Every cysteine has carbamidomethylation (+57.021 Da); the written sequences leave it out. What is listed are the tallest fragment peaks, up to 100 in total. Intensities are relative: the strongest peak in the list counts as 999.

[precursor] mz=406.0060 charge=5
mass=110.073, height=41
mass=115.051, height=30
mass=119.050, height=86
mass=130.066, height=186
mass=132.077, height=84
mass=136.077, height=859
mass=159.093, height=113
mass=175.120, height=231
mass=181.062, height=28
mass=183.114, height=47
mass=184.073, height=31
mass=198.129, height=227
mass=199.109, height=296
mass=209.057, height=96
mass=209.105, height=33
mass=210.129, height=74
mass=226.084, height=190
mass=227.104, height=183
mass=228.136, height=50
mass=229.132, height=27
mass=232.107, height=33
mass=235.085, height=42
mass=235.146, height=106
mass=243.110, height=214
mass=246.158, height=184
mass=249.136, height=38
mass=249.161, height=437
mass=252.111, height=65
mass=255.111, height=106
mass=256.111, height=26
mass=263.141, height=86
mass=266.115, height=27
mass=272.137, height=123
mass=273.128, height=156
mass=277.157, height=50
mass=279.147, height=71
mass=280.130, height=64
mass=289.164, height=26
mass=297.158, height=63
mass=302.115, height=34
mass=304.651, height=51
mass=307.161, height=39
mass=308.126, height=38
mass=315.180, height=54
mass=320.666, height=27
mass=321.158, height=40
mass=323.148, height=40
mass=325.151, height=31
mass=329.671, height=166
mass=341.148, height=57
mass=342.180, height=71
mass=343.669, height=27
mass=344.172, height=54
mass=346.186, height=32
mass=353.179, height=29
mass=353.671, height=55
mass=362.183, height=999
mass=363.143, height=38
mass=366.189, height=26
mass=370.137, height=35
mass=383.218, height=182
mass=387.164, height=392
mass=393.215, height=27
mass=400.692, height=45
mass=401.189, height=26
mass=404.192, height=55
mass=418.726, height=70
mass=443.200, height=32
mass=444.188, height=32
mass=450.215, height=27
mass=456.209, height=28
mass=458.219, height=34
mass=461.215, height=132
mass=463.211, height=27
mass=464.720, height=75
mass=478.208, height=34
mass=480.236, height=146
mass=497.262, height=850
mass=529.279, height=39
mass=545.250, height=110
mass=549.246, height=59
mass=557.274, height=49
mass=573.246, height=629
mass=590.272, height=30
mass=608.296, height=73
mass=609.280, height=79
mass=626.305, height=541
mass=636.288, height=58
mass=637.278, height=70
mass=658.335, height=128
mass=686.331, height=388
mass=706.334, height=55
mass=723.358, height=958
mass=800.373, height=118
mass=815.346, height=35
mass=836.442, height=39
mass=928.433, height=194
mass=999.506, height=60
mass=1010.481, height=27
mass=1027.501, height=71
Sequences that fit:
* DRDWINQVYLPENHAR - confident, 99%
Monoisotopic mass: 2024.9817 Da
Precursor error: +5.9 ppm
Intensity explained: 79%
Bonds covered: 14 of 15
Protein: 1-aminocyclopropane-1-carboxylate synthase-like protein 1 (ACCS, Q96QU6)
Protein's organism: Homo sapiens
Precursor neutral mass: 2024.994 Da
Residues whose order the peaks leave open: D1-R2
Labelled peaks:
  110.073 imm H
  136.077 imm Y
  159.093 imm W
  175.120 y1
  199.109 int. PE-CO
  209.105 int. HA
  227.104 int. PE
  228.136 int. IN
  229.132 y2-NH3
  235.146 int. VY-CO
  243.110 int. NQ
  246.158 y2
  249.136 y4++
  249.161 int. YL-CO
  252.111 int. NH
  255.111 b2-NH3
  263.141 int. VY
  272.137 b2
  277.157 int. YL
  302.115 int. DW
  304.651 y5-H2O++
  323.148 int. NHA
  341.148 int. PEN
  342.180 int. NQV
  343.669 b5++
  353.179 y6-H2O++
  353.671 y6-NH3++
  362.183 y6++
  366.189 y3-NH3
  370.137 b3-NH3
  383.218 y3
  387.164 b3
  400.692 b6++
  418.726 y7++
  456.209 b7-NH3++
  458.219 int. RDW
  464.720 b7++
  478.208 int. PENH
  480.236 y4-NH3
  497.262 y4
  545.250 a4
  549.246 int. PENHA
  573.246 b4
  608.296 y5-H2O
  609.280 y5-NH3
  626.305 y5
  658.335 a5
  686.331 b5
  706.334 y6-NH3
  723.358 y6
  800.373 b6
  836.442 y7
  928.433 b7
  999.506 y8
  1010.481 b8-NH3
  1027.501 b8

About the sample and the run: This one is from Homo sapiens. For digestion, trypsin was used. How were the ions fragmented? By HCD.